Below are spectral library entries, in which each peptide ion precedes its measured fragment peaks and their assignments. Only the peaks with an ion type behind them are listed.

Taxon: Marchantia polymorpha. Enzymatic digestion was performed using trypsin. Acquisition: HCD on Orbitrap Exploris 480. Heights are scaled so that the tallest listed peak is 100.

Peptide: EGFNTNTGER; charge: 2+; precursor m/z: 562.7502
120.081;100.0 Imm-F
158.092;3.8 y1-NH3
159.077;5.7 a2
169.061;9.4 b2-H2O
175.119;15.5 y1
187.071;17.3 b2
188.102;2.4 int. NT-CO
198.088;2.9 int. NT-H2O
216.098;6.4 int. NT
262.119;8.3 int. FN
304.162;3.8 y2
316.130;3.3 b3-H2O
330.159;2.9 y6-H2O++
361.183;18.2 y3
387.183;3.4 y7-H2O++
387.672;7.8 y7-NH3++
462.230;21.8 y4
531.217;3.5 b5-H2O
558.264;2.7 y5-H2O
559.245;8.0 y5-NH3
576.273;31.5 y5
659.311;4.9 y6-H2O
660.295;5.5 y6-NH3
677.320;42.4 y6
773.353;6.6 y7-H2O
774.339;21.9 y7-NH3
791.364;39.1 y7
938.433;5.8 y8
995.454;6.1 y9
Chance of being right: 99%